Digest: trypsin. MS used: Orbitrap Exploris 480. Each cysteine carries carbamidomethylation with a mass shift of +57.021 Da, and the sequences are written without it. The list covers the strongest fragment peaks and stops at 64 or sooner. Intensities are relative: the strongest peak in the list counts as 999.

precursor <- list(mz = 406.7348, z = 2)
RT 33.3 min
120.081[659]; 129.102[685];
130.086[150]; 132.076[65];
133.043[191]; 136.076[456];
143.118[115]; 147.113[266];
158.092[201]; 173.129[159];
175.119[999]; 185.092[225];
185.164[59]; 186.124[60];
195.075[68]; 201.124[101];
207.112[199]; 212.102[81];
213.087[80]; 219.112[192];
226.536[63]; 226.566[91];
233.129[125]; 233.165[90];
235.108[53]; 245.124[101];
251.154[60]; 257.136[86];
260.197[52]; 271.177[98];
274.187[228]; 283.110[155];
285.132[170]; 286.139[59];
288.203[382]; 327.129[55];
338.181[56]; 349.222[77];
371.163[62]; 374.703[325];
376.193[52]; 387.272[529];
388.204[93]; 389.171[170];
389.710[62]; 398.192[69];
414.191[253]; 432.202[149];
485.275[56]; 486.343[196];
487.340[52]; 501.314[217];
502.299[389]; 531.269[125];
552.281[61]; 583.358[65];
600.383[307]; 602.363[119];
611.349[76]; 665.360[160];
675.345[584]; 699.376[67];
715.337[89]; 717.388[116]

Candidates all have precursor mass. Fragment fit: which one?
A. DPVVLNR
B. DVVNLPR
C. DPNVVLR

C, i.e. DPNVVLR. b and y ions matched in the spectrum: 5 for A, 2 for B and 8 for C.

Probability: 0.99
Annotation: 158.092 y1-NH3; 175.119 y1; 185.092 a2; 195.075 b2-H2O; 213.087 b2; 271.177 y2-NH3; 288.203 y2; 327.129 b3; 349.222 y6²⁺; 387.272 y3; 486.343 y4; 583.358 y5-NH3; 600.383 y5